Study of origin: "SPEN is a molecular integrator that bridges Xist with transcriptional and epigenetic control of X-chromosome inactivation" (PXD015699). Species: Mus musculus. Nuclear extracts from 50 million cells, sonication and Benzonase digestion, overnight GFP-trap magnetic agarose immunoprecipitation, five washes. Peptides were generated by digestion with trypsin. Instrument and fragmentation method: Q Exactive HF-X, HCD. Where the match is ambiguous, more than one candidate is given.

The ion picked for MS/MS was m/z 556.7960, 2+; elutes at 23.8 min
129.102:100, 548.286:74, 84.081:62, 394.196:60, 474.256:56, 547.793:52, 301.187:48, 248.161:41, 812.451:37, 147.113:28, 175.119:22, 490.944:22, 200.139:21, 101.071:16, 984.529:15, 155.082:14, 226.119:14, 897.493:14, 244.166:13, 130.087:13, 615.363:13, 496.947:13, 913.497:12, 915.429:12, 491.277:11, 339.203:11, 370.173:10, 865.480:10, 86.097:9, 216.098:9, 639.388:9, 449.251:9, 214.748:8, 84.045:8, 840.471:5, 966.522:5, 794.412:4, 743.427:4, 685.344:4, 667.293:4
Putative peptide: QSGPQWKGPK (prob. 0.99)
PTMs: none
Molecular formula: C50H77N15O14
Error: +0.0 ppm
Backbone bonds with an ion: 8 of 9
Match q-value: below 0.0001
Taxon: Mus musculus
Neutral mass: 1111.577 Da
Residues whose order the peaks leave open: W6-K7
What each peak is:
129.102:100 "y1-H2O+", 548.286:74 "parent-NH3++", 84.081:62 "imm(K-NH3)", 394.196:60 "unassigned", 474.256:56 "unassigned", 547.793:52 "parent-H2O++", 301.187:48 "y3+", 248.161:41 "unassigned", 812.451:37 "unassigned", 147.113:28 "y1+", 175.119:22 "unassigned", 490.944:22 "unassigned", 200.139:21 "unassigned", 101.071:16 "a1+", 984.529:15 "y9+", 155.082:14 "unassigned", 226.119:14 "unassigned", 897.493:14 "y8+", 244.166:13 "y2+", 130.087:13 "y1-NH3+", 615.363:13 "y5+", 496.947:13 "unassigned", 913.497:12 "unassigned", 915.429:12 "unassigned", 491.277:11 "unassigned", 339.203:11 "unassigned", 370.173:10 "b4+", 865.480:10 "unassigned", 86.097:9 "unassigned", 216.098:9 "b2+", 639.388:9 "unassigned", 449.251:9 "y8++", 214.748:8 "unassigned", 84.045:8 "imm(Q-NH3)", 840.471:5 "y7+", 966.522:5 "y9-H2O+", 794.412:4 "unassigned", 743.427:4 "y6+", 685.344:4 "unassigned", 667.293:4 "unassigned"
Looks chimeric with: KATPQIPETK/2 at m/z 556.82, with 200.139 = b2+, 248.161 = y2+, 474.256 = y4+, 812.451 = y7+, 865.480 = b8+, 913.497 = y8+